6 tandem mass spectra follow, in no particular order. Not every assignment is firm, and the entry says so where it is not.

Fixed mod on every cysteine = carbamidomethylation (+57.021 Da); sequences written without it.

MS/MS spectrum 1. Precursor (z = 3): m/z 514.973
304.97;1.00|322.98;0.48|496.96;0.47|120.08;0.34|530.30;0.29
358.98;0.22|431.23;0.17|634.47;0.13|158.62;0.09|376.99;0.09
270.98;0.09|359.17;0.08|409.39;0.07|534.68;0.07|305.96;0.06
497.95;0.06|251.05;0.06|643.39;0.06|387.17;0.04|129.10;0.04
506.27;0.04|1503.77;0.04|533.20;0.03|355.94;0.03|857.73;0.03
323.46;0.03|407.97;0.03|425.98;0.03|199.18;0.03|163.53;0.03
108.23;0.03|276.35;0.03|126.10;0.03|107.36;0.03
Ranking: no confident match

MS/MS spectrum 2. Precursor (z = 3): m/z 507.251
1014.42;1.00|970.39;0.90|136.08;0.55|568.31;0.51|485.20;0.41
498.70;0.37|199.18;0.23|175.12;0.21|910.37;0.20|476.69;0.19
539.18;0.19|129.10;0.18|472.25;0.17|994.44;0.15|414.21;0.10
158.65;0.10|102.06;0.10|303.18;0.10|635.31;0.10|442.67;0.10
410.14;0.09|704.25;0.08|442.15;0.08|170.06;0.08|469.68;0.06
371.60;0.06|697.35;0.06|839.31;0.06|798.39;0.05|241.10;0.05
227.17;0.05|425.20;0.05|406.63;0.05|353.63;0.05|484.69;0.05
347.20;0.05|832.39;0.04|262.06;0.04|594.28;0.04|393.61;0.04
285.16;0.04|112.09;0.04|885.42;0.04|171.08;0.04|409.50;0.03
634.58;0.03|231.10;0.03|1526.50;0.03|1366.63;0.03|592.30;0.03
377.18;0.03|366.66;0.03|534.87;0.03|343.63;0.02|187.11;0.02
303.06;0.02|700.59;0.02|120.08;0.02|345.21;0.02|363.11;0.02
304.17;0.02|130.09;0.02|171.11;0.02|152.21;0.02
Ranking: unidentified

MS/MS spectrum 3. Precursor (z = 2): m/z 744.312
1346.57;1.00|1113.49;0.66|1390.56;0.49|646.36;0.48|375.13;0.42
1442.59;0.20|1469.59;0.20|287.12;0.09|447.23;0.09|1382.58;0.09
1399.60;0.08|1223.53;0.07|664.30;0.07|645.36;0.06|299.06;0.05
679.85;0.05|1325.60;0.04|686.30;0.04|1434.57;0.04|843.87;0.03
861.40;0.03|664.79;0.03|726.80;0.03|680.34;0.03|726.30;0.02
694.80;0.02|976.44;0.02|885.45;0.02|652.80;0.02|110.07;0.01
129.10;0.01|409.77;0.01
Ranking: no confident match

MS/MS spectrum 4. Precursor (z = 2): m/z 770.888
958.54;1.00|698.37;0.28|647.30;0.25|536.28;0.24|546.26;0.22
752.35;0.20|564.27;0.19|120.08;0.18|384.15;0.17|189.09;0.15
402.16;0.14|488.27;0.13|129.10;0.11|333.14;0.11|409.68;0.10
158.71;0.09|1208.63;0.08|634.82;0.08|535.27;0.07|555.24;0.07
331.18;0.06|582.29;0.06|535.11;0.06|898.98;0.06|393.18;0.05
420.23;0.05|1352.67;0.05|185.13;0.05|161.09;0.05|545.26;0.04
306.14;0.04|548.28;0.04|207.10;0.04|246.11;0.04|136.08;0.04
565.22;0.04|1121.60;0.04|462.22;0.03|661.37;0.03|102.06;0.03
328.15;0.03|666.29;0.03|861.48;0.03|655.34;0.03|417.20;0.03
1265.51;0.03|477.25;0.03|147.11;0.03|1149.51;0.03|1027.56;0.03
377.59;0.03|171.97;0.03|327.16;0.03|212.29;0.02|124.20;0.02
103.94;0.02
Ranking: none found

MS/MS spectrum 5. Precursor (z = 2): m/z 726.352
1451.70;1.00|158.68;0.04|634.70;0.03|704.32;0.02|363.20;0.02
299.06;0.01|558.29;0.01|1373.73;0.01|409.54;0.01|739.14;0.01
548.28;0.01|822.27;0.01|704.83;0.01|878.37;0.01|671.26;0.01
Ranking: not identified

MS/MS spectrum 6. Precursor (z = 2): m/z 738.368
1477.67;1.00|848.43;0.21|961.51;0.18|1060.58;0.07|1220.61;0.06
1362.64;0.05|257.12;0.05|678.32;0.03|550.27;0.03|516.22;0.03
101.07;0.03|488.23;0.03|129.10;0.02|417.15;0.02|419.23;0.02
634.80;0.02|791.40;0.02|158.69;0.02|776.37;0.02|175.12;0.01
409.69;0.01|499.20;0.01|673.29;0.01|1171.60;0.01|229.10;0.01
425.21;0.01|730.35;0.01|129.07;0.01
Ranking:
- QQEELEQM[Oxidation]RLR (60%)
Peak assignments:
1477.67;1.00 ?|848.43;0.21 y6|961.51;0.18 y7|1060.58;0.07 ?|1220.61;0.06 ?
1362.64;0.05 ?|257.12;0.05 b2|678.32;0.03 ?|550.27;0.03 ?|516.22;0.03 ?
101.07;0.03 a1|488.23;0.03 ?|129.10;0.02 ?|417.15;0.02 ?|419.23;0.02 ?
634.80;0.02 ?|791.40;0.02 ?|158.69;0.02 ?|776.37;0.02 ?|175.12;0.01 y1
409.69;0.01 ?|499.20;0.01 ?|673.29;0.01 ?|1171.60;0.01 ?|229.10;0.01 ?
425.21;0.01 ?|730.35;0.01 ?|129.07;0.01 ?

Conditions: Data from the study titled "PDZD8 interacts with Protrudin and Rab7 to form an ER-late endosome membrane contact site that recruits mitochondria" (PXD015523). Origin (species): Homo sapiens. The study identifies interaction partners of the ER protein PDZD8 and of Protrudin (ZFYVE27) to characterise an ER–late endosome membrane contact site. Endogenous proteins were immunoprecipitated from crosslinked HCT116 cells with anti-PDZD8 or anti-Protrudin antibodies, or without antibody as control, in three biological replicates each, and analysed by label-free mass spectrometry. The protease here was trypsin. Analysis was carried out on Q Exactive Plus. The software merged each recognised isotope cluster into one peak at charge 1.